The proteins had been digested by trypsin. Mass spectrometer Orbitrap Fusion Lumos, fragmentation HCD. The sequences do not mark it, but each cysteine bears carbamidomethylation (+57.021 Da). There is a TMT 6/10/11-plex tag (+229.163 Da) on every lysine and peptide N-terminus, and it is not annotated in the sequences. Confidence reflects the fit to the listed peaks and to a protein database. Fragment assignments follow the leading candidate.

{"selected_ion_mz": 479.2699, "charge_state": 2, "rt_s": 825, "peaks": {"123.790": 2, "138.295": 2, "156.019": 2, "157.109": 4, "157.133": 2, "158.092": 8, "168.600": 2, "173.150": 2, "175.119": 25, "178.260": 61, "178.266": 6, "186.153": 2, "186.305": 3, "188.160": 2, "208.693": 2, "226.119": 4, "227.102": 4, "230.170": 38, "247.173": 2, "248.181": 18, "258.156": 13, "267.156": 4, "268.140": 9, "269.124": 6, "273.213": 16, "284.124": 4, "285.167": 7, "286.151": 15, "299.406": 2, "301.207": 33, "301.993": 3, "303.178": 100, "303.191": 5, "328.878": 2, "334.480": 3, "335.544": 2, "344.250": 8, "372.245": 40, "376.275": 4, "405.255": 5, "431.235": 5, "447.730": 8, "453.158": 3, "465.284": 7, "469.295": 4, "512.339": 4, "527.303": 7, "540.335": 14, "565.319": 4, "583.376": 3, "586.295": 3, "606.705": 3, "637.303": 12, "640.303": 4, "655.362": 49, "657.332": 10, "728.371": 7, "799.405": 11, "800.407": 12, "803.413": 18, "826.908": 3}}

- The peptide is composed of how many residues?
  7 amino acid residues.

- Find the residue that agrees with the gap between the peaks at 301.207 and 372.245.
  Difference 71.038, in line with alanine (A) (residue mass 71.037).

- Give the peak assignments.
  175.119 → y1
303.178 → y2
586.295 → y5
657.332 → y6
301.207 → b1
372.245 → b2
469.295 → b3
540.335 → b4
655.362 → b5
157.109 → y1-18
158.092 → y1-17
285.167 → y2-18
286.151 → y2-17
640.303 → y6-17
273.213 → a1
344.250 → a2
512.339 → a4
284.124 → PAD internal
230.170 → whole tag

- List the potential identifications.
  AAPADQR, very high

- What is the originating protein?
  Poly [ADP-ribose] polymerase (Parp3, G3H896), residues 36 to 42.